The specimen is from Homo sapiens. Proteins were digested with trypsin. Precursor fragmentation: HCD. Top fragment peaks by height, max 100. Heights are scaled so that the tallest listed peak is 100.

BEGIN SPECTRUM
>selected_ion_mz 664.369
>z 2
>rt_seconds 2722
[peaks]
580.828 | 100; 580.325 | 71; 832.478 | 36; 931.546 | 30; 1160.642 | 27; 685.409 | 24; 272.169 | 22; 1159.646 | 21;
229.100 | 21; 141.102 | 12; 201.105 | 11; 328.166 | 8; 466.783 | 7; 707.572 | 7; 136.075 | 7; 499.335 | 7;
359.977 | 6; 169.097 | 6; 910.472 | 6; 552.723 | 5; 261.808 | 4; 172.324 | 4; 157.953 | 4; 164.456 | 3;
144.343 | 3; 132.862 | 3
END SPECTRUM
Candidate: PAPMVFWKVPR
Match probability: 0.99
Modified residues: none | Theoretical neutral mass: 1326.7271 Da | Intensity explained: 87% | Bonds covered: 6 of 10 | Protein match: OX-2 membrane glycoprotein (CD200, P41217) | Residues the ladder does not order: P1-A2, P3-M4, K8-V9, P10-R11
Interpreted peaks: 141.102: a2+, 169.097: b2+, 201.105: internal-PM-CO, 229.100: internal-PM, 272.169: y2+, 328.166: internal-PMV, 499.335: y4+, 580.325: y9++, 580.828: y9++ iso1, 685.409: y5+, 832.478: y6+, 931.546: y7+, 1159.646: y9+, 1160.642: y9+ iso1